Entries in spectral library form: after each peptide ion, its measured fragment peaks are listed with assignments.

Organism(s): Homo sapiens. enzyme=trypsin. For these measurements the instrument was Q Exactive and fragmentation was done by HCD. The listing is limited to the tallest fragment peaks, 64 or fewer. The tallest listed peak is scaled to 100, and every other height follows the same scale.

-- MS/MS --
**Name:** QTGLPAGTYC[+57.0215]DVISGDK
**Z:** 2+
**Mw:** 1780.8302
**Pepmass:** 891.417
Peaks
picco 619.292 int. 100
picco 1131.549 int. 83
picco 1382.625 int. 82 = y13
picco 948.489 int. 46
picco 947.479 int. 44
picco 230.113 int. 44 = b2
picco 215.101 int. 33
picco 464.224 int. 33
picco 771.409 int. 31
picco 1218.584 int. 31
picco 804.462 int. 31
picco 946.481 int. 31
picco 201.122 int. 28
picco 136.075 int. 25 = imm Y
picco 287.134 int. 24 = b3
picco 738.365 int. 23
picco 1214.521 int. 22
picco 1268.694 int. 22
picco 406.192 int. 22 = y4
picco 185.091 int. 22
picco 175.119 int. 21
picco 147.112 int. 20 = y1
picco 1266.606 int. 19
picco 819.412 int. 19
picco 397.208 int. 19
picco 1365.635 int. 19
picco 129.102 int. 18 = y1-H2O
picco 169.096 int. 18
picco 156.076 int. 18
picco 625.275 int. 18
picco 298.138 int. 17
picco 364.171 int. 17
picco 235.107 int. 17
picco 765.289 int. 17
picco 212.102 int. 16 = b2-H2O
picco 977.458 int. 16
picco 988.573 int. 16
picco 1265.615 int. 16
picco 1391.685 int. 16
picco 328.185 int. 15 = int(DVI)
picco 1305.704 int. 15
picco 1162.611 int. 15
picco 1034.500 int. 15
picco 354.212 int. 15
picco 1366.661 int. 15
picco 691.816 int. 15 = y13++
picco 733.371 int. 14 = y7
picco 1136.562 int. 14
picco 451.204 int. 14
picco 601.289 int. 14
picco 732.379 int. 14
picco 213.086 int. 14 = b2-NH3
picco 327.165 int. 14 = int(PAGT)
picco 382.206 int. 14 = b4-H2O
picco 1269.664 int. 14
picco 395.166 int. 14
picco 226.117 int. 14 = int(PAG)
picco 1056.465 int. 14 = y9
picco 228.133 int. 13
picco 207.112 int. 13
picco 554.240 int. 13
picco 976.477 int. 13
picco 646.351 int. 13
picco 1113.538 int. 13
Certainty: 0.90